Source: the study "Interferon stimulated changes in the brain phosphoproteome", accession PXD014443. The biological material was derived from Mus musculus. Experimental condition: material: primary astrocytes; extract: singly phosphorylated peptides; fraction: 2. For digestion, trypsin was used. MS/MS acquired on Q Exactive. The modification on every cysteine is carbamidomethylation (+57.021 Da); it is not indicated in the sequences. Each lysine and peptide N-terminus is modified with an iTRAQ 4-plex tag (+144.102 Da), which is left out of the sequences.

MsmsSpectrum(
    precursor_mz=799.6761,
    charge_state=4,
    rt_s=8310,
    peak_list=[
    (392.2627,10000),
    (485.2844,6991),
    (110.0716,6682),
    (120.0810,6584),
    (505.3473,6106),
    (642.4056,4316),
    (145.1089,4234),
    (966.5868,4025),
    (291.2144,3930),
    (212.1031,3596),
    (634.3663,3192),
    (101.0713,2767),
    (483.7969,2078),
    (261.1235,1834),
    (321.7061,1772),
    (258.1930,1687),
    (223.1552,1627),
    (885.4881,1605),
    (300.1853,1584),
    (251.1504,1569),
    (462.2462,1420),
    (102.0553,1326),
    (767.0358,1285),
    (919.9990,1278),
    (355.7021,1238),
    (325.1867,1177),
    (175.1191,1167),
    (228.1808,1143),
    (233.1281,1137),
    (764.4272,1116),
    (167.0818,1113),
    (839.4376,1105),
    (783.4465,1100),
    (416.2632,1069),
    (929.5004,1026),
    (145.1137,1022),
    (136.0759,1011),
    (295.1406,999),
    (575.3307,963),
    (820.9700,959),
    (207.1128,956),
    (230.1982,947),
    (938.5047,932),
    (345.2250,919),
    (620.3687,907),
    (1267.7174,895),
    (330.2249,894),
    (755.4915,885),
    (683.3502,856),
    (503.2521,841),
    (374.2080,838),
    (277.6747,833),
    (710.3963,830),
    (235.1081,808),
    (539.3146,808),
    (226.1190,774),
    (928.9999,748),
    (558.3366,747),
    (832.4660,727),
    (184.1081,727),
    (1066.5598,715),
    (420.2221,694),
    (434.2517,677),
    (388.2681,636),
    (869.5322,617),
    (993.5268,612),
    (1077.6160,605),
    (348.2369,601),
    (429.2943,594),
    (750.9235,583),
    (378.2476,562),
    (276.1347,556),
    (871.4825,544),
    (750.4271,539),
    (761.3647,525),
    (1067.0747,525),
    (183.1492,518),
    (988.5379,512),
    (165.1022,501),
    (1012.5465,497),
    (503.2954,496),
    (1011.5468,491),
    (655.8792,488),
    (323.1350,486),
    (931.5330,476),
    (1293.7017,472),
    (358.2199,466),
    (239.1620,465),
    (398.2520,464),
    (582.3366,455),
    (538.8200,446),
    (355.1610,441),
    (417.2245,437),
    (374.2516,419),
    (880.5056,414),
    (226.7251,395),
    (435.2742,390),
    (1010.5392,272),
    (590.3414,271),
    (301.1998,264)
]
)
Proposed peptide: LSAS(ph)PQEVGKPYLESFQPNLHITK
ID confidence: almost certain, 99%
Modified residues: phosphorylation on S4 | Monoisotopic mass: 3194.6742 Da | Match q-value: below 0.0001 | Measured neutral mass: 3194.675 Da | Order not shown by the fragments: S4-K10, P11-Q17
Fragment assignments: {"immonium Q": 101.07, "immonium E": 102.06, "immonium H": 110.07, "immonium F": 120.08, "immonium Y": 136.08, "tag ion": 145.11, "internal PN-28": 184.11, "internal SF-28": 207.11, "internal PN": 212.10, "internal LH-28": 223.16, "internal PQ": 226.12, "a1": 230.20, "internal PY-28": 233.13, "internal SF": 235.11, "internal LH": 251.15, "b1": 258.19, "internal PY": 261.12, "internal FQ": 276.13, "y1": 291.21, "y4(2+)": 321.71, "internal PNL": 325.19, "internal GK": 330.22, "b2": 345.23, "internal PQE": 355.16, "internal PYL": 374.21, "y2-18": 374.25, "y5(2+)": 378.25, "a3": 388.27, "y2": 392.26, "b3-18": 398.25, "b3": 416.26, "internal VGK": 429.29, "y6(2+)": 435.27, "internal PNLH": 462.25, "y7(2+)": 483.80, "b4-98": 485.28, "internal PYLE": 503.25, "y3": 505.35, "y8-18(2+)": 538.82, "y8-17(2+)": 539.31, "internal EVGK": 558.34, "internal PNLHI": 575.33, "b5-98": 582.34, "internal GKPY": 590.34, "b10-98(2+)": 634.37, "y4": 642.41, "b10(2+)": 683.35, "b6-98": 710.40, "y5": 755.49, "b12-98(2+)": 764.43, "internal PQEVGK": 783.45, "b13-98(2+)": 820.97, "b7-98": 839.44, "y6": 869.53, "b14-98(2+)": 885.49, "b15-98(2+)": 929.00, "b15-98(2+) iso1": 929.50, "b8-98": 938.50, "y7": 966.59, "b17-98(2+)": 1066.56, "y8-17": 1077.62, "b10-98": 1267.72}